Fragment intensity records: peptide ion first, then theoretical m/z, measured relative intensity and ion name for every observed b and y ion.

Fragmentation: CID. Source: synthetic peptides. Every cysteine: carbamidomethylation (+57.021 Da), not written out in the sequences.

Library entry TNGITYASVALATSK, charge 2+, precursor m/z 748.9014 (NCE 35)
216.098=3% <b2>; 234.145=9% <y2>;
273.119=9% <b3>; 335.193=13% <y3>;
345.213=1% <y7++>; 386.203=12% <b4>;
406.230=16% <y4>; 424.248=1% <y9++>;
487.251=9% <b5>; 519.314=15% <y5>;
556.303=1% <y11++>; 590.351=27% <y6>;
641.356=3% <y13++>; 650.314=6% <b6>;
689.419=16% <y7>; 698.378=2% <y14++>;
721.352=10% <b7>; 776.451=39% <y8>;
808.384=4% <b8>; 847.488=44% <y9>;
907.452=4% <b9>; 978.489=6% <b10>;
1010.552=39% <y10>; 1091.573=6% <b11>;
1111.599=100% <y11>; 1162.610=7% <b12>;
1224.683=4% <y12>; 1263.658=10% <b13>;
1281.705=17% <y13>; 1350.690=3% <b14>;
1395.748=1% <y14>

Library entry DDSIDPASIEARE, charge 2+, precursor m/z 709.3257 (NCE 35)
231.061=3% <b2>; 304.162=4% <y2>;
318.093=11% <b3>; 375.199=11% <y3>;
388.201=1% <y7++>; 431.177=8% <b4>;
436.727=3% <y8++>; 494.241=3% <y9++>;
504.241=35% <y4>; 546.204=33% <b5>;
550.783=2% <y10++>; 594.299=11% <y11++>;
617.325=15% <y5>; 635.799=13% <b12++>;
643.257=1% <b6>; 651.812=6% <y12++>;
704.357=4% <y6>; 714.294=1% <b7>;
775.394=3% <y7>; 801.326=10% <b8>;
872.447=100% <y8>; 914.410=19% <b9>;
987.474=76% <y9>; 1043.453=7% <b10>;
1100.558=5% <y10>; 1114.490=5% <b11>;
1187.590=2% <y11>; 1270.591=2% <b12>

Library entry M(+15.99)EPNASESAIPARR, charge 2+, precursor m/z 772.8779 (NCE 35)
277.085=1% <b2>; 374.138=1% <b3>;
402.257=1% <y3>; 450.257=1% <y8++>;
488.181=2% <b4>; 493.773=2% <y9++>;
499.310=8% <y4>; 529.291=5% <y10++>;
586.313=2% <y11++>; 612.394=2% <y5>;
634.839=100% <y12++>; 646.250=1% <b6>;
683.431=3% <y6>; 685.822=1% <b13++>;
699.360=5% <y13++>; 862.325=1% <b8>;
899.506=1% <y8>; 933.362=2% <b9>;
986.538=2% <y9>; 1046.446=4% <b10>;
1057.575=1% <y10>; 1143.499=6% <b11>;
1171.618=1% <y11>; 1268.671=1% <y12>;
1370.637=4% <b13>; 1397.713=1% <y13>

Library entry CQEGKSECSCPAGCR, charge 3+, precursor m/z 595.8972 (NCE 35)
175.119=1% <y1>; 232.108=1% <y4++>;
280.634=4% <y5++>; 289.096=3% <b2>;
302.131=1% <b5++>; 335.150=1% <y2>;
360.649=2% <y6++>; 392.171=4% <y3>;
410.169=1% <b7++>; 418.139=3% <b3>;
463.208=3% <y4>; 484.181=3% <y8++>;
490.184=3% <b8++>; 533.700=6% <b9++>;
560.261=100% <y5>; 592.218=1% <y10++>;
603.255=1% <b5>; 613.715=7% <b10++>;
656.266=1% <y11++>; 662.242=1% <b11++>;
684.776=13% <y12++>; 690.288=2% <b6>;
720.292=5% <y6>; 726.271=3% <b13++>;
749.298=21% <y13++>; 806.286=2% <b14++>;
807.324=4% <y7>; 813.327=2% <y14++>;
819.330=4% <b7>; 967.354=1% <y8>;
979.361=1% <b8>; 1066.393=2% <b9>;
1096.397=1% <y9>; 1226.423=1% <b10>

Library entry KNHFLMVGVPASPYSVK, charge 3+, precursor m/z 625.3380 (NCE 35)
243.145=1% <b2>; 246.181=1% <y2>;
264.140=1% <b4++>; 297.168=1% <y5++>;
320.682=1% <b5++>; 333.213=1% <y3>;
340.684=1% <y6++>; 376.203=1% <y7++>;
380.204=1% <b3>; 386.202=2% <b6++>;
424.729=51% <y8++>; 435.736=12% <b7++>;
464.247=9% <b8++>; 474.263=2% <y9++>;
496.277=1% <y4>; 502.774=1% <y10++>;
513.781=100% <b9++>; 527.273=1% <b4>;
552.308=5% <y11++>; 562.308=3% <b10++>;
593.329=3% <y5>; 597.826=4% <b11++>;
617.829=1% <y12++>; 640.357=1% <b5>;
641.342=2% <b12++>; 674.371=1% <y13++>;
680.361=6% <y6>; 747.905=1% <y14++>;
751.398=4% <y7>; 771.397=2% <b6>;
771.400=2% <b14++>; 814.916=1% <b15++>;
816.434=1% <y15++>; 848.451=84% <y8>;
864.451=2% <b16++>; 870.465=2% <b7>;
927.487=3% <b8>; 947.520=1% <y9>;
1004.541=5% <y10>; 1026.555=22% <b9>;
1103.609=1% <y11>; 1234.650=1% <y12>

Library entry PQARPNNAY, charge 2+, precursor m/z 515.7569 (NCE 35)
182.081=6% <y1>; 226.119=8% <b2>;
227.132=1% <b4++>; 253.118=5% <y2>;
297.156=3% <b3>; 332.680=1% <b6++>;
367.161=6% <y3>; 367.683=6% <y6++>;
403.201=3% <y7++>; 425.220=100% <b8++>;
453.257=15% <b4>; 481.204=2% <y4>;
550.310=1% <b5>; 578.257=4% <y5>;
664.353=5% <b6>; 734.358=3% <y6>;
778.395=4% <b7>; 805.395=11% <y7>;
849.433=5% <b8>; 933.454=1% <y8>

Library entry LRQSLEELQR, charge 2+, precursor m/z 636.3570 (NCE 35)
270.192=21% <b2>; 303.178=4% <y2>;
364.208=6% <b6++>; 394.219=2% <y6++>;
398.251=6% <b3>; 416.262=62% <y3>;
428.730=6% <b7++>; 485.272=14% <b8++>;
485.283=14% <b4>; 501.764=4% <y8++>;
545.304=80% <y4>; 549.301=11% <b9++>;
579.815=17% <y9++>; 598.367=19% <b5>;
674.347=29% <y5>; 727.410=71% <b6>;
787.431=22% <y6>; 856.452=100% <b7>;
874.463=41% <y7>; 969.536=43% <b8>;
1002.521=72% <y8>; 1097.595=55% <b9>

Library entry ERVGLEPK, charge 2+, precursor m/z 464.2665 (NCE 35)
147.113=4% <y1>; 221.624=1% <b4++>;
244.166=98% <y2>; 272.160=6% <y5++>;
278.166=1% <b5++>; 286.151=2% <b2>;
373.208=4% <y3>; 385.219=3% <b3>;
391.214=2% <b7++>; 399.745=27% <y7++>;
442.241=22% <b4>; 486.292=1% <y4>;
543.314=3% <y5>; 555.325=11% <b5>;
642.382=3% <y6>; 684.367=100% <b6>;
781.420=6% <b7>; 798.483=2% <y7>

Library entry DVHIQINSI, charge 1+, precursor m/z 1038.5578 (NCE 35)
333.177=1% <y3>; 352.162=35% <b3>;
446.261=1% <y4>; 465.246=40% <b4>;
574.320=11% <y5>; 593.304=77% <b5>;
687.404=6% <y6>; 706.388=100% <b6>;
820.431=49% <b7>; 824.462=32% <y7>;
907.463=61% <b8>; 923.531=15% <y8>

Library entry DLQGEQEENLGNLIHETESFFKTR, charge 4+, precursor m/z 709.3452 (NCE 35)
229.118=5% <b2>; 233.471=1% <y5+++>;
276.167=1% <y2>; 276.169=1% <y4++>;
305.496=1% <y7+++>; 339.178=3% <y8+++>;
357.177=6% <b3>; 382.193=1% <y9+++>;
393.219=3% <y6++>; 404.262=1% <y3>;
414.198=3% <b4>; 427.879=1% <y10+++>;
465.574=1% <y11+++>; 503.268=1% <y12+++>;
508.264=1% <y8++>; 541.283=1% <y13+++>;
543.241=4% <b5>; 551.330=1% <y4>;
560.290=4% <y14+++>; 572.785=1% <y9++>;
597.984=4% <y15+++>; 635.999=3% <y16+++>;
641.315=3% <y10++>; 671.299=4% <b6>;
679.013=5% <y17+++>; 697.857=3% <y11++>;
698.398=3% <y5>; 722.027=8% <y18+++>;
754.399=3% <y12++>; 764.713=26% <y19+++>;
785.430=2% <y6>; 800.342=2% <b7>;
807.728=4% <y20+++>; 811.420=2% <y13++>;
839.931=16% <y14++>; 845.905=1% <b15++>;
869.421=100% <y22+++>; 887.421=1% <b23+++>;
896.473=6% <y15++>; 914.473=1% <y7>;
929.385=1% <b8>; 953.495=5% <y16++>;
1015.521=1% <y8>; 1018.016=5% <y17++>;
1025.472=1% <b18++>; 1043.428=1% <b9>;
1082.537=4% <y18++>; 1142.522=1% <b20++>;
1144.563=1% <y9>; 1146.566=1% <y19++>;
1156.512=1% <b10>; 1211.088=1% <y20++>;
1213.533=1% <b11>; 1239.598=1% <y21++>;
1280.104=1% <b22++>; 1281.622=1% <y10>;
1303.628=1% <y22++>; 1327.576=1% <b12>

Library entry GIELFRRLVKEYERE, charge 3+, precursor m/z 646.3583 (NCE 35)
217.106=1% <y3++>; 298.637=1% <y4++>;
300.155=3% <b3>; 304.162=16% <y2>;
363.159=1% <y5++>; 413.239=2% <b4>;
427.206=4% <y6++>; 433.204=2% <y3>;
436.759=18% <b7++>; 476.740=1% <y7++>;
533.282=3% <y8++>; 542.835=9% <b9++>;
560.308=2% <b5>; 596.267=31% <y4>;
606.882=23% <b10++>; 611.333=10% <y9++>;
671.404=22% <b11++>; 689.383=6% <y10++>;
716.409=7% <b6>; 725.310=25% <y5>;
752.935=7% <b12++>; 762.918=4% <y11++>;
817.457=100% <b13++>; 819.460=5% <y12++>;
853.405=30% <y6>; 872.510=3% <b7>;
883.981=2% <y13++>; 895.507=6% <b14++>;
940.523=2% <y14++>; 952.473=10% <y7>;
985.594=1% <b8>; 1065.557=9% <y8>;
1084.663=1% <b9>; 1212.758=1% <b10>;
1221.659=1% <y9>; 1341.800=1% <b11>;
1377.760=1% <y10>; 1504.863=1% <b12>;
1633.906=1% <b13>

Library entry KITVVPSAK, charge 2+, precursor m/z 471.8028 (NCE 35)
147.113=1% <y1>; 218.150=1% <y2>;
242.186=10% <b2>; 251.155=1% <y5++>;
271.189=1% <b5++>; 305.182=1% <y3>;
319.715=1% <b6++>; 343.234=1% <b3>;
351.213=1% <y7++>; 363.231=1% <b7++>;
398.750=1% <b8++>; 402.235=16% <y4>;
407.755=1% <y8++>; 442.302=3% <b4>;
501.303=10% <y5>; 541.371=7% <b5>;
600.372=11% <y6>; 638.424=1% <b6>;
701.419=100% <y7>; 725.456=1% <b7>;
796.493=8% <b8>; 814.503=68% <y8>

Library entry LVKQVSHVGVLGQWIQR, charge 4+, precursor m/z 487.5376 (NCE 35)
152.092=1% <y2++>; 171.131=1% <b3++>;
175.119=10% <y1>; 208.634=6% <y3++>;
213.160=1% <b2>; 235.160=1% <b4++>;
301.674=26% <y4++>; 303.178=34% <y2>;
328.211=1% <b6++>; 341.255=1% <b3>;
349.882=1% <b10+++>; 365.703=4% <y5++>;
394.214=2% <y6++>; 406.584=11% <b12+++>;
416.262=46% <y3>; 446.274=1% <b8++>;
449.270=33% <b13+++>; 450.756=2% <y7++>;
469.313=6% <b4>; 474.785=1% <b9++>;
493.612=1% <y13+++>; 500.290=1% <y8++>;
511.296=33% <b14+++>; 524.319=18% <b10++>;
536.299=2% <y14+++>; 548.991=22% <b15+++>;
568.382=5% <b5>; 578.335=1% <y10++>;
578.997=1% <y15+++>; 580.861=24% <b11++>;
602.341=50% <y4>; 609.372=28% <b12++>;
612.020=2% <y16+++>; 655.414=1% <b6>;
673.401=100% <b13++>; 730.399=1% <y5>;
766.441=39% <b14++>; 787.421=1% <y6>;
792.473=1% <b7>; 803.944=1% <y14++>;
822.983=1% <b15++>; 891.541=1% <b8>;
948.562=1% <b9>; 1047.631=1% <b10>;
1217.736=1% <b12>; 1345.795=1% <b13>

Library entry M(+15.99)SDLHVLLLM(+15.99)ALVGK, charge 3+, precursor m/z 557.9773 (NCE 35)
204.134=11% <y2>; 235.075=2% <b2>;
244.166=1% <y5++>; 300.626=3% <b5++>;
303.203=14% <y3>; 317.683=6% <y6++>;
350.102=12% <b3>; 350.160=12% <b6++>;
374.225=19% <y7++>; 406.702=14% <b7++>;
416.287=9% <y4>; 430.767=14% <y8++>;
463.186=19% <b4>; 463.244=19% <b8++>;
487.309=25% <y9++>; 487.324=25% <y5>;
519.786=14% <b9++>; 536.844=100% <y10++>;
593.304=15% <b10++>; 600.245=6% <b5>;
605.373=3% <y11++>; 628.823=20% <b11++>;
634.359=37% <y6>; 661.915=13% <y12++>;
685.365=20% <b12++>; 699.313=12% <b6>;
719.429=12% <y13++>; 734.899=27% <b13++>;
747.443=29% <y7>; 762.945=18% <y14++>;
763.409=18% <b14++>; 812.397=13% <b7>;
860.527=19% <y8>; 925.481=14% <b8>;
973.611=9% <y9>; 1038.565=3% <b9>;
1072.680=1% <y10>; 1185.601=1% <b10>;
1256.638=1% <b11>; 1322.823=1% <y12>;
1369.722=1% <b12>